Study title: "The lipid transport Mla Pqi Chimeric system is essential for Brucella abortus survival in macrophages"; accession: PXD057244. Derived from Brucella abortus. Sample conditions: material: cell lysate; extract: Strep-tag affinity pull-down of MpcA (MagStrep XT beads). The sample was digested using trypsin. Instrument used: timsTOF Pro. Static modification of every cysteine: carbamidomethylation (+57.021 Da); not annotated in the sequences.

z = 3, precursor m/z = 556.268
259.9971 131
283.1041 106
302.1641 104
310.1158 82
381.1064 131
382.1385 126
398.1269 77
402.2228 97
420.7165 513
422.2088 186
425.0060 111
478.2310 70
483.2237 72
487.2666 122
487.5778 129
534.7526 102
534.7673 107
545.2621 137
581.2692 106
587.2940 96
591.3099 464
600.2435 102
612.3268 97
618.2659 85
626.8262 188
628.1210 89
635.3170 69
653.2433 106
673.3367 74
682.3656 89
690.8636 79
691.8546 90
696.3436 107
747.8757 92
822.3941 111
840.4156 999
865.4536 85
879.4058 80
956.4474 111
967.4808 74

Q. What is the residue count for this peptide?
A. 15 amino acid residues.

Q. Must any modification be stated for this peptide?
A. None.

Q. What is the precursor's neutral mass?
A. 1665.782 Da, found by subtracting 1.00728 from the m/z and multiplying the difference by 3.

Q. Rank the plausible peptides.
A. DGNQALIDPMGHDRK
Probability: 99%

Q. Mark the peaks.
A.
m/z 310.1158: int GHD
m/z 398.1269: b4-NH3
m/z 420.7165: y7++
m/z 478.2310: y8++
m/z 534.7673: y9++
m/z 581.2692: b6-H2O
m/z 591.3099: y10++
m/z 612.3268: y5
m/z 626.8262: y11++
m/z 690.8636: y12++
m/z 747.8757: y13++
m/z 822.3941: y7-H2O
m/z 840.4156: y7

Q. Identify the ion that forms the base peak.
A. Ion: y7. m/z: 840.4156. Corresponds to the last 7 residues (PMGHDRK), charge 1+.

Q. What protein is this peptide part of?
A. 2-isopropylmalate synthase (leuA, Q57BV2), residues 59 to 73.

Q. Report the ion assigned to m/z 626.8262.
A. The peak at m/z 626.8262 is assigned to y11++, which represents the last 11 residues (ALIDPMGHDRK), charge 2+.